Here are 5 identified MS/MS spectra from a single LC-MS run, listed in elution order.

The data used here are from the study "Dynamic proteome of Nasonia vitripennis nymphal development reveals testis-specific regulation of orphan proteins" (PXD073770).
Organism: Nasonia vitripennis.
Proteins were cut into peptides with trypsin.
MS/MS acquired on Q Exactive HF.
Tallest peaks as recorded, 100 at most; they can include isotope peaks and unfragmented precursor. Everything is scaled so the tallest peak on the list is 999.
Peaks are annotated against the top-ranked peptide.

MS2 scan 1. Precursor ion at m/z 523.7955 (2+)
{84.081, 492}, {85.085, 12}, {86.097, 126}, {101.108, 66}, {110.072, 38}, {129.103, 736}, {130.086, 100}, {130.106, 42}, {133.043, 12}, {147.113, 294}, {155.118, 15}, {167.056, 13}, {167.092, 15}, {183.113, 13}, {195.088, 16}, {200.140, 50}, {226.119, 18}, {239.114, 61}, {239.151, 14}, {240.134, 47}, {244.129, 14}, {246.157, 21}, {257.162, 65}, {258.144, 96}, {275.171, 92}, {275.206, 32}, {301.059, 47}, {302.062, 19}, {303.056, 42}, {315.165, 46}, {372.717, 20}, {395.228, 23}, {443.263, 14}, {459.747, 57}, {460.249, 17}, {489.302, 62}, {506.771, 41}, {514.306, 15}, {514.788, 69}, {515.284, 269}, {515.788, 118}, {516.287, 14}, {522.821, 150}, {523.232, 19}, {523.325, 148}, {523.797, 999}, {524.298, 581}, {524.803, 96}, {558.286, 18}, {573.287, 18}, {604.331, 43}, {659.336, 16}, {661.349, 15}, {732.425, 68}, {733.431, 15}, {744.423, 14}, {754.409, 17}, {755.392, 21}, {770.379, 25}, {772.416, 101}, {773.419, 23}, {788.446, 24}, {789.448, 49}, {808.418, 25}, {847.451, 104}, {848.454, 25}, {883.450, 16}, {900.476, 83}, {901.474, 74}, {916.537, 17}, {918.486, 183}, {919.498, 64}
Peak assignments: 523.80 prec++, 129.10 y1-H2O+, 524.30 prec++ iso1, 84.08 Imm-K-NH3, 147.11 y1+, 515.28 prec-NH3++, 918.49 y8+, 86.10 Imm-L/I, 515.79 prec-NH3++ iso1, 847.45 y7+, 772.42 b7+, 130.09 y1-NH3+, 258.14 y2-NH3+, 524.80 prec++ iso2, 275.17 y2+, 900.48 b8+, 901.47 b8+ iso1, 514.79 prec-H2O++, 732.43 y6+, 101.11 a1+, 257.16 y2-H2O+, 489.30 y4+, 459.75 y8++, 200.14 b2+, 315.17 b3+, 604.33 y5+, 130.11 y1-H2O+ iso1, 848.45 y7+ iso1, 773.42 b7+ iso1, 755.39 b7-NH3+, 558.29 b5+, 460.25 y8++ iso1, 754.41 b7-H2O+, 883.45 b8-NH3+, 659.34 b6+, 733.43 y6+ iso1, 516.29 prec-NH3++ iso2, 244.13 internal DK, 443.26 b4+, 744.42 a7+, 183.11 b2-NH3+, 85.09 Imm-K-NH3 iso1
Best match: KADKDTIQK, 99%
PTMs: none; Mass error: -0.3 ppm; Share of listed intensity explained: 83%; Backbone bonds with an ion: 8 of 8

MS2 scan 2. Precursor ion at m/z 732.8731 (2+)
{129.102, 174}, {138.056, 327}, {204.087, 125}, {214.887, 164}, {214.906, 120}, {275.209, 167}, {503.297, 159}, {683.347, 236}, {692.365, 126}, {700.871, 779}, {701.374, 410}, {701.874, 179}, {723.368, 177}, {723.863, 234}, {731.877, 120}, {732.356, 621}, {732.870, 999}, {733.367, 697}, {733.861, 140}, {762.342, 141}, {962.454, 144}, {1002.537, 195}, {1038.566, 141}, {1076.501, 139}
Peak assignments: 732.87 prec++, 700.87 prec-CH4SO++, 733.37 prec++ iso1, 701.37 prec-CH4SO++ iso1, 723.86 prec-H2O++, 701.87 prec-CH4SO++ iso2, 129.10 y1-H2O+, 275.21 y2+, 503.30 y4+, 962.45 b9+, 1038.57 y9+, 1076.50 b10+
Best match: AM[Oxidation]AHGDHIINNKK, 90%
PTMs: oxidation on M2; Mass error: +0.9 ppm; Share of listed intensity explained: 63%; Backbone bonds with an ion: 4 of 12

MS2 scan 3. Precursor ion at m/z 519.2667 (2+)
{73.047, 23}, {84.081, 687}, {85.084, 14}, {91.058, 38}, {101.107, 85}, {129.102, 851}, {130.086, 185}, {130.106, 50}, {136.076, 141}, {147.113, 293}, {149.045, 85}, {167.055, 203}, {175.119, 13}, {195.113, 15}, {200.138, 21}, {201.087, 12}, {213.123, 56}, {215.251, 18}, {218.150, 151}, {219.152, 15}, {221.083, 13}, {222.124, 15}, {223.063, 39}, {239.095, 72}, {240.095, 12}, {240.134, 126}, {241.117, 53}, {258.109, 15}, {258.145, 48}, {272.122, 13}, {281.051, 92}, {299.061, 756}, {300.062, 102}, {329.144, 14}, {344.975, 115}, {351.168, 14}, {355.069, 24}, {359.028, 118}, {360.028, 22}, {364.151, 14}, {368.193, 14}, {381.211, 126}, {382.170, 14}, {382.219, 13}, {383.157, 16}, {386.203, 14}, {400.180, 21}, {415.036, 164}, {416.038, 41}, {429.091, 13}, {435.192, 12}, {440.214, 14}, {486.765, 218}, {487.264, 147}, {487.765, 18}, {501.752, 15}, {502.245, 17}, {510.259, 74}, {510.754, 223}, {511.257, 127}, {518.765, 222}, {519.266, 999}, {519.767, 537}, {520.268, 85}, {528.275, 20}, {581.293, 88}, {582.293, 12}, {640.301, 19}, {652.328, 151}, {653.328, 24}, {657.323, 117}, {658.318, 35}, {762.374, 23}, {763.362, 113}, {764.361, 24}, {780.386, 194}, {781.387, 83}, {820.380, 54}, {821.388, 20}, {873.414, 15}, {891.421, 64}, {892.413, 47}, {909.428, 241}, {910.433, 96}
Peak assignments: 519.27 prec++, 129.10 y1-H2O+, 84.08 Imm-K-NH3, 519.77 prec++ iso1, 147.11 y1+, 909.43 y8+, 510.75 prec-NH3++, 780.39 y7+, 130.09 y1-NH3+, 652.33 y6+, 218.15 y2+, 136.08 Imm-Y, 511.26 prec-NH3++ iso1, 381.21 y3+, 240.13 b2-H2O+, 657.32 b6+, 763.36 y7-NH3+, 910.43 y8+ iso1, 581.29 y5+, 101.11 a1+, 520.27 prec++ iso2, 781.39 y7+ iso1, 510.26 y4+, 891.42 b8+, 820.38 b7+, 241.12 b2-NH3+, 130.11 y1-H2O+ iso1, 258.15 b2+, 892.41 y8-NH3+, 653.33 y6+ iso1, 764.36 y7-NH3+ iso1, 762.37 y7-H2O+, 200.14 y2-H2O+, 400.18 internal EQAA, 528.28 b5+, 821.39 b7+ iso1, 640.30 b6-NH3+, 258.11 internal EQ, 219.15 y2+ iso1, 873.41 b8-H2O+, 329.14 internal EQA, 440.21 b4-NH3+, 368.19 b3-H2O+, 364.15 internal AEY, 386.20 b3+, 85.08 Imm-K-NH3 iso1, 272.12 internal AAE, 582.29 y5+ iso1, 201.09 internal AE, 240.10 internal EQ-H2O
Best match: KEQAAEYAK, 99%
PTMs: none; Mass error: -0.1 ppm; Share of listed intensity explained: 70%; Backbone bonds with an ion: 8 of 8

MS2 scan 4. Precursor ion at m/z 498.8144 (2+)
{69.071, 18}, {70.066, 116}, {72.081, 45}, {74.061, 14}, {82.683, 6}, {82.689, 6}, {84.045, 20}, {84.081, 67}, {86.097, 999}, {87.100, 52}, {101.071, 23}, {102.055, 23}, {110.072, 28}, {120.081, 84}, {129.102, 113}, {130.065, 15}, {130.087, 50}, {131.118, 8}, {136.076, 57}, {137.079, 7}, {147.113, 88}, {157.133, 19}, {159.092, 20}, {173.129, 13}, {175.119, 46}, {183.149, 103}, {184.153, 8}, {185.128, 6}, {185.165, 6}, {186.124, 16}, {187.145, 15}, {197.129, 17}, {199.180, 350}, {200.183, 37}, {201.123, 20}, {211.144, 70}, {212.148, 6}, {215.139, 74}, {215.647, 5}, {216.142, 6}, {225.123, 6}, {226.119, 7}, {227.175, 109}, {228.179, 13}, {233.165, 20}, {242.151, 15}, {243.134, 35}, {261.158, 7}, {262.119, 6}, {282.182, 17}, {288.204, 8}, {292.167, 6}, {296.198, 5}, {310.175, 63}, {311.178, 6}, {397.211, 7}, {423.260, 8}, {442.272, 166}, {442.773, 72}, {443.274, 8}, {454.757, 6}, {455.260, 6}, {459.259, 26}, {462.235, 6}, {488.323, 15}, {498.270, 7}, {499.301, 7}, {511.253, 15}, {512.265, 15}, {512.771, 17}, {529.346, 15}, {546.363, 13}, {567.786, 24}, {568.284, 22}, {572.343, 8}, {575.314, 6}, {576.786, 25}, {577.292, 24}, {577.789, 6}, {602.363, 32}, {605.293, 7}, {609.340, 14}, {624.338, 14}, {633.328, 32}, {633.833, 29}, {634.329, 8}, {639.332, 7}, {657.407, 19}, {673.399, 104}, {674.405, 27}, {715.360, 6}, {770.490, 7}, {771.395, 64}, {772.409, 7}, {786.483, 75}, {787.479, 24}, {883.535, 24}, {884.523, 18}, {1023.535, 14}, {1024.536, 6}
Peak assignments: 86.10 Imm-L/I, 199.18 internal LL-CO, 442.27 y8++, 70.07 Imm-P, 227.18 internal LL, 673.40 y6+, 183.15 a2+, 786.48 y7+, 442.77 y8++ iso1, 211.14 b2+, 87.10 Imm-L/I iso1, 175.12 y1+, 200.18 internal LL-CO iso1, 602.36 y5+, 674.41 y6+ iso1, 883.54 y8+, 787.48 y7+ iso1, 201.12 internal SL, 157.13 internal LA-CO, 282.18 internal PLA, 488.32 y4+, 173.13 internal SL-CO, 228.18 internal LL iso1, 184.15 a2+ iso1, 443.27 y8++ iso2, 288.20 y2+, 185.13 internal LA, 212.15 b2+ iso1
Best match: IPLANSLLR, 99%
PTMs: none; Mass error: +1.5 ppm; Share of listed intensity explained: 63%; Backbone bonds with an ion: 7 of 8

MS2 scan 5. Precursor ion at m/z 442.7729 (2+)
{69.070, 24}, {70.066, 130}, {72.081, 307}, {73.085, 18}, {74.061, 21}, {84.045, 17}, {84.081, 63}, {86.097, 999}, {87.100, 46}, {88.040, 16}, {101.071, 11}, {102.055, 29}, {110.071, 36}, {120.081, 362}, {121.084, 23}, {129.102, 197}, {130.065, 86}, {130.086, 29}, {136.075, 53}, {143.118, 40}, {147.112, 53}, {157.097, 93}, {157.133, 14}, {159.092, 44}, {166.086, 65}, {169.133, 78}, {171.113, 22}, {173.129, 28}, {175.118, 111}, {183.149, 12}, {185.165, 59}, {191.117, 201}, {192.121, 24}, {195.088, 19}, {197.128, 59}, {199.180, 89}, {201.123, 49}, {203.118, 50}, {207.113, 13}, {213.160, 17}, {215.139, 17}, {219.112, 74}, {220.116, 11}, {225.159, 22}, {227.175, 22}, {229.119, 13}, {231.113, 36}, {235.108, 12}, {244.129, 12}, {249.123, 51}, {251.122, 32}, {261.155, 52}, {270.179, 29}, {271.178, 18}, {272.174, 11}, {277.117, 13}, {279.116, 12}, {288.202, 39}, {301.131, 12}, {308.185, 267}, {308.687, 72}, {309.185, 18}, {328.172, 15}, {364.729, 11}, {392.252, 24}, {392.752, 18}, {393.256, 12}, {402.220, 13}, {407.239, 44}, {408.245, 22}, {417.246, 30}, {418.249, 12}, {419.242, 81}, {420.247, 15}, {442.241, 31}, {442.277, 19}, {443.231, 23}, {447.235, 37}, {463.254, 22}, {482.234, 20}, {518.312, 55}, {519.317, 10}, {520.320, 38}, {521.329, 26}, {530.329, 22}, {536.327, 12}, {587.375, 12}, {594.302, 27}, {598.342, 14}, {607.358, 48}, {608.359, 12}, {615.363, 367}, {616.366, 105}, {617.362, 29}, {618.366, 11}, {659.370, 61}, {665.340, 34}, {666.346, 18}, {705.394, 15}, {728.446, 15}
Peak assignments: 86.10 Imm-L/I, 615.36 y5+, 72.08 Imm-V, 308.19 y5++, 129.10 a2+, 70.07 Imm-P, 175.12 y1+, 616.37 y5+ iso1, 157.10 b2+, 419.24 y3+, 169.13 internal PV-CO, 308.69 y5++ iso1, 185.17 internal VI-CO, 197.13 internal PV, 518.31 y4+, 87.10 Imm-L/I iso1, 288.20 y2+, 231.11 internal VM, 270.18 b3+, 73.09 Imm-V iso1, 271.18 y2-NH3+, 213.16 internal VI, 420.25 y3+ iso1, 728.45 y6+, 598.34 y5-NH3+, 364.73 y6++, 519.32 y4+ iso1
Best match: GVIPVMLR, 99%
PTMs: none; Mass error: -0.1 ppm; Share of listed intensity explained: 56%; Backbone bonds with an ion: 6 of 7
Probable second peptide in the scan: HGIVIVSSILER [z=3] - 195.09 b2+, 407.24 b4+, 417.25 y3+, 520.32 b5+, 530.33 y4+, 617.36 y5+